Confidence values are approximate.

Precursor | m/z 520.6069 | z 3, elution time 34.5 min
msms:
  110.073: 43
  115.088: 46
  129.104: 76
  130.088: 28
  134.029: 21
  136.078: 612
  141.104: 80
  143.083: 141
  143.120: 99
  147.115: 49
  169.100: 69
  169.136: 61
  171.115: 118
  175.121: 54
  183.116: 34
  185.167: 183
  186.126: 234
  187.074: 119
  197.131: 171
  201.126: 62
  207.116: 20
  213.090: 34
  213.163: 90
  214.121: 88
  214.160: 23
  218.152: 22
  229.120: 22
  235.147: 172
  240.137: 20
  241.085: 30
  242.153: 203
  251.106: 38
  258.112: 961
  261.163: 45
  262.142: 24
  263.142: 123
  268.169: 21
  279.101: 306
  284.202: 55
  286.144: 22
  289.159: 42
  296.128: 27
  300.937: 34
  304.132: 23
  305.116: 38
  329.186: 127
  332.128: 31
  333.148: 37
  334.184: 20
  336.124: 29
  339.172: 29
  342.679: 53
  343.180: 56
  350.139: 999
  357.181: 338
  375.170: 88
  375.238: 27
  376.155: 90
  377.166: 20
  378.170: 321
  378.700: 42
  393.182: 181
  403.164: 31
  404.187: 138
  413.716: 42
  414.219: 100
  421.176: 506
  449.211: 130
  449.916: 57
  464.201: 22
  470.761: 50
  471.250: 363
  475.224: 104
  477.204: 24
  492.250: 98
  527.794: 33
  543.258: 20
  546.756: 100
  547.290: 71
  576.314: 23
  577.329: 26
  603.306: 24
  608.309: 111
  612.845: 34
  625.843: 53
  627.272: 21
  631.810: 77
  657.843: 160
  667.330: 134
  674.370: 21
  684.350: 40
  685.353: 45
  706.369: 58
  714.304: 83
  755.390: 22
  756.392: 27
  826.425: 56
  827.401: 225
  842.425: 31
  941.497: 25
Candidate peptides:
1) DGYAVIVN(+0.98)GRTEHK | 25%
Ion assignments:
mz,ion
136.078,Y immonium
471.250,y8++
129.104,y1-H2O
147.115,y1
110.073,H immonium
612.845,y11++
527.794,y9++
842.425,y7
336.124,b3
130.088,y1-NH3
577.329,y10++
941.497,y8
207.116,y3++

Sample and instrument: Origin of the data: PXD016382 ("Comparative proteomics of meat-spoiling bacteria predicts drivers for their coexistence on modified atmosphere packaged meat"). Sample details: material: bacterial cells; medium: meat simulation medium; time: exponential growth phase. enzyme=trypsin. Instrument: Q Exactive HF-X; fragmentation: HCD.